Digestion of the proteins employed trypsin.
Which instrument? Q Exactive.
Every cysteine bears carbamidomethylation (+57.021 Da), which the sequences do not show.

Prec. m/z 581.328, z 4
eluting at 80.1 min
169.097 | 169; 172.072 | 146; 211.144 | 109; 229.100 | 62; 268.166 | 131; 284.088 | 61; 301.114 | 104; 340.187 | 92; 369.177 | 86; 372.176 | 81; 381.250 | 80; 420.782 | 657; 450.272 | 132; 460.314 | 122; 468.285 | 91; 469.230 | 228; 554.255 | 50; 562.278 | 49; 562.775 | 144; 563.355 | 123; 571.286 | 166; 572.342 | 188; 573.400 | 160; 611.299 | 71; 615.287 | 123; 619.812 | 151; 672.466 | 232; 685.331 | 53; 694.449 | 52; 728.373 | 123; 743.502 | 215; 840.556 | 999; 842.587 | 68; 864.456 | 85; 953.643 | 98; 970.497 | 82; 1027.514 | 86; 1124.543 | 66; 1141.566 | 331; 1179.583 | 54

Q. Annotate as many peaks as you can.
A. 460.314 [y4] | 573.400 [y5 +L] | 672.466 [y6 +V] | 743.502 [y7 +A] | 840.556 [y8 +P] | 420.782 [y8 2+] | 953.643 [y9 +L] | 172.072 [b2 +GN] | 301.114 [b3 +E] | 864.456 [b8] | 1027.514 [b9 +Y] | 1141.566 [b10 +N] | 571.286 [b10 2+] | 619.812 [b11 2+ +P] | 685.331 [b12 2+ +M] | 284.088 [b3-NH3] | 1124.543 [b10-NH3] | 562.278 [b10-H2O 2+] | 562.775 [b10-NH3 2+] | 611.299 [b11-NH3 2+] | 169.097 [int PA] | 211.144 [int LP] | 229.100 [int PM] | 268.166 [int PAV] | 381.250 [int LPAV] | 468.285 [int PAVLS]

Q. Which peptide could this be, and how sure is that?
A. GNELISHLYNPMLPAVLSLIK
Confidence: 0.99
Not ruled out: n/a

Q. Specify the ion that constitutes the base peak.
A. m/z 840.556 represents y8, namely the last 8 residues (PAVLSLIK), charge 1+.

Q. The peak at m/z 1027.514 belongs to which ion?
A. The peak at m/z 1027.514 is the ion b9, which here means the first 9 residues (GNELISHLY), charge 1+.

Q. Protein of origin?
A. Phosphoenolpyruvate-protein phosphotransferase (ptsI, A0A6L9JJ88), residues 466 to 486.

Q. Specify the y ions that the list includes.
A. y4, y5, y6, y7, y8 and y9.